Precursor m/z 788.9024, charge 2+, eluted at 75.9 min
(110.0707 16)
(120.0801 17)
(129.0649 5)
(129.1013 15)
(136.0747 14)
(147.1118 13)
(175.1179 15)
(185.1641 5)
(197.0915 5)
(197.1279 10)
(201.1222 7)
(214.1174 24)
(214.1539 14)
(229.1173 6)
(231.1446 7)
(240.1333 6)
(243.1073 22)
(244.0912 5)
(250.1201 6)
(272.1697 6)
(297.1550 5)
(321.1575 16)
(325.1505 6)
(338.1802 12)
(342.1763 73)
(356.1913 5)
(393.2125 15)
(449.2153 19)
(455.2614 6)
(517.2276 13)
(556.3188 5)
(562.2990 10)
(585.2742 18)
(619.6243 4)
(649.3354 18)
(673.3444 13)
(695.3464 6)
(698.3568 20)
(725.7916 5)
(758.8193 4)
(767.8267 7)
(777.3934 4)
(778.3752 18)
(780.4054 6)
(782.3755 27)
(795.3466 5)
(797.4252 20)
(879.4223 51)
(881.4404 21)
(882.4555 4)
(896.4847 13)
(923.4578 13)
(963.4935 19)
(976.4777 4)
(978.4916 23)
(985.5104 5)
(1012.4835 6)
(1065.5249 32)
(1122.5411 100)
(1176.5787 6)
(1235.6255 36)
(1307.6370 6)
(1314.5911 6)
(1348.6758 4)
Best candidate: VNQIGSVTESLQACK, leaning; or VNQIGSVTESIQACK, doubtful
Precursor neutral mass: 1575.790 Da
Matched peaks under the best match: 147.1118: y1, 250.1201: y2, 321.1575: y3, 449.2153: y4, 562.2990: y5, 649.3354: y6, 778.3752: y7, 879.4223: y8, 978.4916: y9, 1065.5249: y10, 1122.5411: y11, 1235.6255: y12, 214.1174: b2, 342.1763: b3, 455.2614: b4, 129.1013: y1-H2O, 673.3444: y13-H2O++, 197.0915: b2-NH3, 325.1505: b3-NH3, 201.1222: int VT, 243.1073: int NQ, 356.1913: int NQI

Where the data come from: Source species: Homo sapiens. Sample details: material: brain tissue, Brodmann area 39; extract: sarkosyl-insoluble fraction; clinical group: progressive supranuclear palsy. Peptides were generated by digestion with trypsin. MS/MS on Q Exactive HF, fragmentation by HCD.